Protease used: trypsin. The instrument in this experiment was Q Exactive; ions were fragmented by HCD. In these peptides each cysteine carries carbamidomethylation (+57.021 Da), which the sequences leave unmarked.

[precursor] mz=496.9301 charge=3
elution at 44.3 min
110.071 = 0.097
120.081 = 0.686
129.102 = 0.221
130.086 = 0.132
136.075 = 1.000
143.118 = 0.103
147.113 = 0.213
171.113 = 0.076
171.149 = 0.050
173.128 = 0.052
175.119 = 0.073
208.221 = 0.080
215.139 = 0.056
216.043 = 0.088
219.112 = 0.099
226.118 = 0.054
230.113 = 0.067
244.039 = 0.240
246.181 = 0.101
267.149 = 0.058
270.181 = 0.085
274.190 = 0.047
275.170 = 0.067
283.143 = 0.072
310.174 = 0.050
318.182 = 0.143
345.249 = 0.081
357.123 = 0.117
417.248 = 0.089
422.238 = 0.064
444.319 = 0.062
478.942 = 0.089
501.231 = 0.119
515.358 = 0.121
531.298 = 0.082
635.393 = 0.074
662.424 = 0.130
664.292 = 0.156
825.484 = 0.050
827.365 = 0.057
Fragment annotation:
147.11 → y1 +K
246.18 → y2 +V
345.25 → y3 +V
173.13 → y3(2+)
444.32 → y4 +V
515.36 → y5 +A
662.42 → y6 +F
825.48 → y7 +Y
501.23 → b5
664.29 → b6 +Y
827.37 → b7 +Y
129.10 → y1-H2O
130.09 → y1-NH3
226.12 → b2-H2O
143.12 → internal AV-CO
171.11 → internal AV
219.11 → internal FA
270.18 → internal AVV
318.18 → internal FAV
417.25 → internal FAVV
120.08 → imm. F
136.08 → imm. Y
Putative peptide: KDDAAYYFAVVVK
Probability: 99%
Modifications: none
Calculated mass: 1487.7660 Da
Share of listed intensity explained: 72%
Backbone bonds with an ion: 8 of 12
Measured neutral mass: 1487.768 Da